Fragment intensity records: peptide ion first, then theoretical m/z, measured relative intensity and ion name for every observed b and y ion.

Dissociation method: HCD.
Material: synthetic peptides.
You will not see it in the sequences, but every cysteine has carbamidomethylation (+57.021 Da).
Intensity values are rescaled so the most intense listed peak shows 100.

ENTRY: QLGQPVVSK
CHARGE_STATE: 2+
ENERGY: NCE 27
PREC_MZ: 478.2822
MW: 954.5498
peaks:
147.113 <6>[y(1)]  234.145 <19>[y(2)]  242.150 <10>[b(2)]  265.171 <1>[y(5)++]  299.171 <25>[b(3)]  333.213 <14>[y(3)]  357.711 <1>[y(7)++]  414.253 <1>[y(8)++]  427.230 <2>[b(4)]  432.282 <2>[y(4)]
529.334 <100>[y(5)]  623.351 <1>[b(6)]  657.393 <2>[y(6)]  714.414 <48>[y(7)]  722.420 <1>[b(7)]  809.452 <1>[b(8)]  827.499 <6>[y(8)]
$$$$

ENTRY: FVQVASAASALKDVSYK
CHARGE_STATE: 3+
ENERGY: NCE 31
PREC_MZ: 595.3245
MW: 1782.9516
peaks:
147.113 <30>[y(1)]  199.108 <4>[y(3)++]  247.144 <41>[b(2)]  310.176 <12>[y(2)]  375.203 <49>[b(3)]  397.208 <10>[y(3)]  474.271 <7>[b(4)]  496.277 <19>[y(4)]  505.779 <12>[y(9)++]  541.298 <20>[y(10)++]
576.817 <28>[y(11)++]  620.333 <47>[y(12)++]  655.851 <100>[y(13)++]  705.385 <82>[y(14)++]  739.398 <15>[y(6)]  769.415 <94>[y(15)++]  818.949 <11>[y(16)++]  852.483 <11>[y(7)]  923.520 <15>[y(8)]  1010.552 <23>[y(9)]
1081.589 <16>[y(10)]  1152.626 <5>[y(11)]  1239.658 <6>[y(12)]  1310.695 <17>[y(13)]
$$$$

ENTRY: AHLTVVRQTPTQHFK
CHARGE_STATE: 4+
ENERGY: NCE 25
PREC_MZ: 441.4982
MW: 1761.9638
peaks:
147.113 <30>[y(1)]  187.104 <5>[y(4)+++]  209.103 <94>[b(2)]  216.124 <11>[y(3)++]  280.153 <4>[y(4)++]  294.181 <17>[y(2)]  322.187 <20>[b(3)]  379.203 <18>[y(6)++]  389.240 <6>[b(7)++]  402.231 <8>[b(11)+++]
423.235 <12>[b(4)]  431.240 <41>[y(3)]  453.269 <29>[b(8)++]  481.269 <15>[y(12)+++]  490.604 <12>[b(13)+++]  503.793 <100>[b(9)++]  518.963 <42>[y(13)+++]  522.303 <5>[b(5)]  539.627 <8>[b(14)+++]  559.299 <28>[y(4)]
564.650 <19>[y(14)+++]  571.807 <4>[y(9)++]  602.844 <13>[b(11)++]  621.341 <27>[y(10)++]  660.346 <18>[y(5)]  666.873 <11>[b(12)++]  670.875 <51>[y(11)++]  721.399 <43>[y(12)++]  757.399 <16>[y(6)]  1006.579 <3>[b(9)]
$$$$

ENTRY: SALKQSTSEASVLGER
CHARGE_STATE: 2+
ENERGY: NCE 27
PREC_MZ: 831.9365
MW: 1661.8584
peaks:
159.076 <3>[b(2)]  175.119 <11>[y(1)]  272.160 <12>[b(3)]  361.183 <8>[y(3)]  400.255 <16>[b(4)]  474.267 <8>[y(4)]  528.314 <22>[b(5)]  615.346 <15>[b(6)]  696.360 <61>[y(13)++]  716.394 <6>[b(7)]
731.405 <12>[y(7)]  752.902 <35>[y(14)++]  860.447 <12>[y(8)]  947.479 <29>[y(9)]  1048.527 <36>[y(10)]  1135.559 <96>[y(11)]  1263.618 <100>[y(12)]  1391.713 <13>[y(13)]
$$$$